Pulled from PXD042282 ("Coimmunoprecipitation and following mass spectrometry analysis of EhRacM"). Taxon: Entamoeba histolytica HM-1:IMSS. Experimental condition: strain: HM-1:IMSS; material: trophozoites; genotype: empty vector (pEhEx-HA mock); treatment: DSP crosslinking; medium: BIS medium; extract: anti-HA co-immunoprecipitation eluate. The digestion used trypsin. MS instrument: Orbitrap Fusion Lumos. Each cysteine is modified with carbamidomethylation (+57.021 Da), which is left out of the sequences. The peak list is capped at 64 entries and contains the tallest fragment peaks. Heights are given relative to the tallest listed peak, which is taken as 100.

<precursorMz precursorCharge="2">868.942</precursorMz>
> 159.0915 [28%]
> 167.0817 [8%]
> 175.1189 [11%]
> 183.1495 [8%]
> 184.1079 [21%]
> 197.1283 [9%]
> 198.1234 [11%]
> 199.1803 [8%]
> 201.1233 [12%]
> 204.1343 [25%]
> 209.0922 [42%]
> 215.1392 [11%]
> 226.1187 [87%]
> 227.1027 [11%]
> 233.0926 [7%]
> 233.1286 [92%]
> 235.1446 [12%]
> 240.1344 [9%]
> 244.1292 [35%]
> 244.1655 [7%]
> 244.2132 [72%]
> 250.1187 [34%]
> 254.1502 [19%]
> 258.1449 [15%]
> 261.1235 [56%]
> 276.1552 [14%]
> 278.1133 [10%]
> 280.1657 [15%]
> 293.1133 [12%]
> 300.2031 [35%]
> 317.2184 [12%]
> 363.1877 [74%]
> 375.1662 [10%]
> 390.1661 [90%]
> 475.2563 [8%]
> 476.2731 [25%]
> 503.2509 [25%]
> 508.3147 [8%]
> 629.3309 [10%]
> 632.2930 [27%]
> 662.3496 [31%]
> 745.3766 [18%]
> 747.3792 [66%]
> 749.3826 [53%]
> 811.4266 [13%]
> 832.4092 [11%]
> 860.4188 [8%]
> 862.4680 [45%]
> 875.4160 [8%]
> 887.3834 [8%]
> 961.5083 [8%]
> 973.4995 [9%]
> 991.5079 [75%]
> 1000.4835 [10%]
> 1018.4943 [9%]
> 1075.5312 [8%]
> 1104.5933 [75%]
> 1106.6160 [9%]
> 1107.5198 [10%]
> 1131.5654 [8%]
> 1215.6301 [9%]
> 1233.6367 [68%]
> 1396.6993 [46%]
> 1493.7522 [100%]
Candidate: DKPYEIELSWISEK [confident]
PTMs: none; Intensity explained: 71%; Neutral mass: 1735.869 Da; Order not fixed by the main ion series: E13-K14
Labelled peaks: 159.0915 (imm(W)), 201.1233 (LS internal), 226.1187 (b2-H2O+), 227.1027 (b2-NH3+), 233.1286 (PY-CO internal), 244.1292 (b2+), 258.1449 (y2-H2O+), 261.1235 (PY internal), 276.1552 (y2+), 293.1133 (YE internal), 363.1877 (y3+), 390.1661 (PYE internal), 476.2731 (y4+), 503.2509 (PYEI internal), 632.2930 (PYEIE internal), 662.3496 (y5+), 745.3766 (PYEIEL internal), 747.3792 (y12++), 749.3826 (y6+), 811.4266 (y13++), 862.4680 (y7+), 875.4160 (b7+), 973.4995 (y8-H2O+), 991.5079 (y8+), 1075.5312 (b9+), 1104.5933 (y9+), 1215.6301 (y10-H2O+), 1233.6367 (y10+), 1396.6993 (y11+), 1493.7522 (y12+)